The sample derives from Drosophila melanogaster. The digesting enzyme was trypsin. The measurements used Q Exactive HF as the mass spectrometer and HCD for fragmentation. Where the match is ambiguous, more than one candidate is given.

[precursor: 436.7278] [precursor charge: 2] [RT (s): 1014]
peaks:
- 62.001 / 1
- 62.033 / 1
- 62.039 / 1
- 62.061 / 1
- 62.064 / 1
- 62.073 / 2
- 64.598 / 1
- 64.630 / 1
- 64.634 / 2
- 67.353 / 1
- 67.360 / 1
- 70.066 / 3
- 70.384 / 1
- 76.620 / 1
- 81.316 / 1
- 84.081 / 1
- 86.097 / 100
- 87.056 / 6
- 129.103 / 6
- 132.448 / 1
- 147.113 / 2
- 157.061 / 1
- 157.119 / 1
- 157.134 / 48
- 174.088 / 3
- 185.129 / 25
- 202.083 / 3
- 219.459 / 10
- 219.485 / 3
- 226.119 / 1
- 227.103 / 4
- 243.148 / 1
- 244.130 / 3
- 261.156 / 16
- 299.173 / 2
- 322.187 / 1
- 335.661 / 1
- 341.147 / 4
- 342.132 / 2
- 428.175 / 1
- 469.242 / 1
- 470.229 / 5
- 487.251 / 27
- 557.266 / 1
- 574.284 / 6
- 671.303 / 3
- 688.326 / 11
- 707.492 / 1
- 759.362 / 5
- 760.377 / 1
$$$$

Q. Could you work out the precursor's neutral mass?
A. Evaluating 2 × (m/z − 1.00728) gives 871.441 Da.

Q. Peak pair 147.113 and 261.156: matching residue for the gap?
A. gap=114.043; residue=asparagine (N); residue mass=114.043

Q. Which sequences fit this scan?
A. LANSPENK
Chance of being right: 99%

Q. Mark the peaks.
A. 86.097 = immonium L/I | 157.134 = a2 | 487.251 = y4 | 185.129 = b2 | 261.156 = y2 | 688.326 = y6 | 574.284 = y5 | 129.103 = y1-H2O | 87.056 = immonium N | 470.229 = y4-NH3 | 759.362 = y7 | 341.147 = int(PEN) | 227.103 = int(PE) | 671.303 = y6-NH3 | 202.083 = int(NS) | 70.066 = immonium P | 244.130 = y4²⁺ | 174.088 = int(NS-CO) | 299.173 = b3 | 147.113 = y1 | 84.081 = immonium K-NH3 | 469.242 = y4-H2O | 243.148 = y2-H2O | 335.661 = y6-H2O²⁺ | 428.175 = int(NSPE)

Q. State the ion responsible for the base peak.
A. m/z 86.097 is identified as immonium L/I, representing the immonium ion of leucine or isoleucine.

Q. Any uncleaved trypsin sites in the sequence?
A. No, none.